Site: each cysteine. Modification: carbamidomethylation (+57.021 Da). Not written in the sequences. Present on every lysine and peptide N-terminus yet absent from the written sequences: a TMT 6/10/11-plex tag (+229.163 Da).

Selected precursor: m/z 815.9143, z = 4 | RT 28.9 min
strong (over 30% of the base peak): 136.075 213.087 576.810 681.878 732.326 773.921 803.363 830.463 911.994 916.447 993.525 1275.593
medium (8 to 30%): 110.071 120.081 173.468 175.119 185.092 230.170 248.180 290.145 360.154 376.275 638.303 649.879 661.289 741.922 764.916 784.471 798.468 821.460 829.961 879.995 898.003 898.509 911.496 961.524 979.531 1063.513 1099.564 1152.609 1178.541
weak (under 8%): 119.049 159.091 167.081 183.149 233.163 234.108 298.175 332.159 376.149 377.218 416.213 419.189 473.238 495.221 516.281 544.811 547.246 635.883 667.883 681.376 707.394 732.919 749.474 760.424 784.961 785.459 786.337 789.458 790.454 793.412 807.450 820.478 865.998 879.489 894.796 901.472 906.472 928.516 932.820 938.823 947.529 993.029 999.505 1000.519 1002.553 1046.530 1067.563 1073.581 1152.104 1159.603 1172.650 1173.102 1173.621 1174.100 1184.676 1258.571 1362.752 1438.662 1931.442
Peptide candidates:
- EM[+15.9949]ASMKPLPSIYYPDFIAANQEDR (65%)
- EMASM[+15.9949]KPLPSIYYPDFIAANQEDR (30%)
Protein match: inositol-3-phosphate synthase (CTHT_0052500, G0SDP4) | Location: 204-227 | Neutral mass: 3259.628 Da
Marked peaks (first sequence): 120.081 -> imm(F); 136.075 -> imm(Y); 167.081 -> int(PS-H2O); 175.119 -> y1; 185.092 -> int(PS); 213.087 -> int(PD); 230.170 -> whole tag; 290.145 -> y2; 298.175 -> int(LPS); 360.154 -> int(PDF); 376.149 -> int(YPD); 419.189 -> y3; 473.238 -> int(PDFI); 547.246 -> y4; 576.810 -> b6++; 638.303 -> y11++; 661.289 -> y5; 681.878 -> b8++; 732.326 -> y6; 764.916 -> b10-H2O++; 773.921 -> b10++; 786.337 -> y7-NH3; 803.363 -> y7; 821.460 -> b11-H2O++; 830.463 -> b11++; 911.994 -> b12++; 916.447 -> y8; 993.525 -> b13++; 1063.513 -> y9; 1099.564 -> b15++; 1152.609 -> b6; 1173.102 -> b16++; 1178.541 -> y10; 1258.571 -> y11-NH3; 1275.593 -> y11; 1362.752 -> b8; 1438.662 -> y12

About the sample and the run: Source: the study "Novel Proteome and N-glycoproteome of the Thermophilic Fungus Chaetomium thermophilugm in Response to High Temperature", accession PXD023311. Sample organism: Thermochaetoides thermophila. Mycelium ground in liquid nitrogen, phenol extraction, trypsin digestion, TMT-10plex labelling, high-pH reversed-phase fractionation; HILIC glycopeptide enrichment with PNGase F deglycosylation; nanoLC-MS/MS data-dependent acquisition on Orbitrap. Sample details: strain: CGMCC 3.17990; material: mycelium; medium: CCM medium; time: 3 days growth; temperature: 30, 50 and 55 °C mixed in one TMT set; fraction: 5. enzyme=trypsin. Instrument: Q Exactive Plus (fragmentation by HCD).